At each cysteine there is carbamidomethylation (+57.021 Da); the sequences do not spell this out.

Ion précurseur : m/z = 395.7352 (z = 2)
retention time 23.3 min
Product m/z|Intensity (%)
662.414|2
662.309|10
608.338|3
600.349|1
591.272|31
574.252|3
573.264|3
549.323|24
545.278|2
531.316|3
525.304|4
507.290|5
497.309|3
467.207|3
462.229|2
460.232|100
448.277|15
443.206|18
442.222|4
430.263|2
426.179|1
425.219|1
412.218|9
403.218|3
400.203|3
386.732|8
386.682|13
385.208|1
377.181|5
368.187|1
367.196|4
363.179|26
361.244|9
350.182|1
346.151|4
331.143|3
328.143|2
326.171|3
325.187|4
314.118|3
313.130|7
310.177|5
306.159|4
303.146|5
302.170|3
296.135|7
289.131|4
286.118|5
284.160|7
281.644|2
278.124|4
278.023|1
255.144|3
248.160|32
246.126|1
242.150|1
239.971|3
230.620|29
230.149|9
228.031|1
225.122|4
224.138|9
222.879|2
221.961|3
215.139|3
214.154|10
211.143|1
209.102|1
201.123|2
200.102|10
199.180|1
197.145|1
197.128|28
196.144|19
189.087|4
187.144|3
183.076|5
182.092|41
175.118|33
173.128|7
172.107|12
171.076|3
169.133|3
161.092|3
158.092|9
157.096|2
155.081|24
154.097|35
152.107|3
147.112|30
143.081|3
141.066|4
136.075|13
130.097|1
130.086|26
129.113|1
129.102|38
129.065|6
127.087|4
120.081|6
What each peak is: {"147.11": "y1", "248.16": "y2", "361.24": "y3", "448.28": "y4", "549.32": "y5", "242.15": "b2", "129.10": "y1-H2O", "130.09": "y1-NH3", "230.15": "y2-H2O", "430.26": "y4-H2O", "531.32": "y5-H2O", "224.14": "b2-H2O", "225.12": "b2-NH3", "325.19": "b3-H2O", "326.17": "b3-NH3", "412.22": "b4-H2O", "525.30": "b5-H2O", "214.15": "a2", "386.73": "precursor-H2O²⁺", "284.16": "internal LTS-H2O", "302.17": "internal LTS", "403.22": "internal TSLT"}
Proposed peptide: QLTSLTK
Probability correct: 99%
Formula: C34H63N9O12 | Calculated monoisotopic mass: 789.4596 Da | Mass error: -4.8 ppm | Share of listed intensity explained: 28% | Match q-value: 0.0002 | Protein: Surfeit locus protein 2 (Surf2, P09926) | Organism: Mus musculus | Measured neutral mass: 789.456 Da | Order not shown by the fragments: Q1-L2
Probable second peptide in the scan: QAMPGMR (2+), giving y1 175.12, b2 200.10, y2 306.16, b3 331.14, y3 363.18, y4 460.23, y5 591.27, y6 662.31

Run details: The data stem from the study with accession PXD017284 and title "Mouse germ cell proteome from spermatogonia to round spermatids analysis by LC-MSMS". Sample source (organism): Mus musculus. Sample conditions: material: male germ cells; fraction: fraction 3. Proteins were cut into peptides with trypsin. The peptide ions were fragmented by HCD; the mass spectrometer was Q Exactive HF.